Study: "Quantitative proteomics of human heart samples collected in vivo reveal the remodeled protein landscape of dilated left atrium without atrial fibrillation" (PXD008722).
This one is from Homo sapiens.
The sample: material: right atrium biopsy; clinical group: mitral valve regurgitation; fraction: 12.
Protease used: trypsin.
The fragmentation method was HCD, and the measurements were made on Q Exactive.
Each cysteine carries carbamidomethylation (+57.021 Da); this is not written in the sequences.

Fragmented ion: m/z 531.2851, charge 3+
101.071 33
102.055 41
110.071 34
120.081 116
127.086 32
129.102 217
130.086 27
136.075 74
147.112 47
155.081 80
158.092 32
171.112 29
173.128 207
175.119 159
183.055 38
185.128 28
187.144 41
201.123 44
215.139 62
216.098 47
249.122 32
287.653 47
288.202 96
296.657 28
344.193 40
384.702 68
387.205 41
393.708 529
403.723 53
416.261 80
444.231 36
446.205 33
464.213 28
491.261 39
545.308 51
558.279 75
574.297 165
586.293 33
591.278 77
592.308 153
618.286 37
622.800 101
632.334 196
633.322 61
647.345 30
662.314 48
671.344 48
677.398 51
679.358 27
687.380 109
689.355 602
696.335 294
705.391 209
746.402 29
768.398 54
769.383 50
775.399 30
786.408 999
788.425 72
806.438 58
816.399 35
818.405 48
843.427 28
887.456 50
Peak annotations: 175.12 -> y1; 288.20 -> y2; 416.26 -> y3; 545.31 -> y4; 632.33 -> y5; 689.36 -> y6; 786.41 -> y7; 393.71 -> y7++; 887.46 -> y8; 444.23 -> y8++; 344.19 -> b3; 491.26 -> b4; 592.31 -> b5; 296.66 -> b5++; 705.39 -> b6; 806.44 -> b7; 403.72 -> b7++; 158.09 -> y1-NH3; 671.34 -> y6-H2O; 768.40 -> y7-H2O; 769.38 -> y7-NH3; 384.70 -> y7-H2O++; 574.30 -> b5-H2O; 287.65 -> b5-H2O++; 687.38 -> b6-H2O; 788.43 -> b7-H2O; 677.40 -> a6; 127.09 -> int. PG-CO; 155.08 -> int. PG; 187.14 -> int. TI-CO; 215.14 -> int. TI; 216.10 -> int. SQ; 249.12 -> int. FT; 464.21 -> int. SQFT; 101.07 -> imm(Q); 102.06 -> imm(E); 120.08 -> imm(F)
Proposed sequence: KSQFTITPGSEQIR 0.99
Modifications: none
Theoretical neutral mass: 1590.8366 Da
Mass error: -1.9 ppm
Bonds covered: 11 of 13
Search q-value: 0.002
From protein: Aconitate hydratase, mitochondrial (ACO2, Q99798)
Protein positions: 411-424
Protein's organism: Homo sapiens
Neutral mass: 1590.833 Da
Order not fixed by the main ion series: K1-Q3